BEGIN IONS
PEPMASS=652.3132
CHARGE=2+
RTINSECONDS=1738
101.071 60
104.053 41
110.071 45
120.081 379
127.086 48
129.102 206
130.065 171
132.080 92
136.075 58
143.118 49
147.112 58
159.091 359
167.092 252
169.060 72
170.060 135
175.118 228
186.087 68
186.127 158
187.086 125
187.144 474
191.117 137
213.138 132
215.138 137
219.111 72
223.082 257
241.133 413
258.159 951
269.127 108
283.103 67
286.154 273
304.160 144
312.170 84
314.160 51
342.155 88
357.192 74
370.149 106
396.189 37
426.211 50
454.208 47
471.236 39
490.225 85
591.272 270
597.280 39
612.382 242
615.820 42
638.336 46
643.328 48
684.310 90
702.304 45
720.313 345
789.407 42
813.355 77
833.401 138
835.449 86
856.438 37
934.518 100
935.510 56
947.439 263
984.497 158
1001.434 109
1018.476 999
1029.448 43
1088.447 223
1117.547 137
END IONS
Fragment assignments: 175.118 y1 +R, 304.160 y2 +E, 490.225 y4 +GE, 591.272 y5 +T, 720.313 y6 +E, 833.401 y7 +I, 947.439 y8 +N, 1018.476 y9 +A, 1117.547 y10 +V, 286.154 b2 +WV, 357.192 b3 +A, 471.236 b4 +N, 702.304 y6-H2O, 454.208 b4-NH3, 258.159 a2, 186.087 int(AN), 159.091 imm. W
Best match: WVANIETGEER (confident, 99%)
Formula: C56H86N16O20
Calculated mass: 1302.6204 Da
Matched intensity: 44%
Protein: Dipeptidyl peptidase 9 (DPP9, Q86TI2)
Measured neutral mass: 1302.612 Da

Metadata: Material from Homo sapiens was analysed. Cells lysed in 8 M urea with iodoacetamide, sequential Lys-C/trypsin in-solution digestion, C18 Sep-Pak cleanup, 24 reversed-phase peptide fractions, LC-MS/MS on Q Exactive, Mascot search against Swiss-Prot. Sample conditions: run type: fraction series; strain: MHCC97H; material: cells; health: hepatocellular carcinoma; method: Q Exactive, data-dependent LC-MS/MS. Method used for fragmentation: HCD.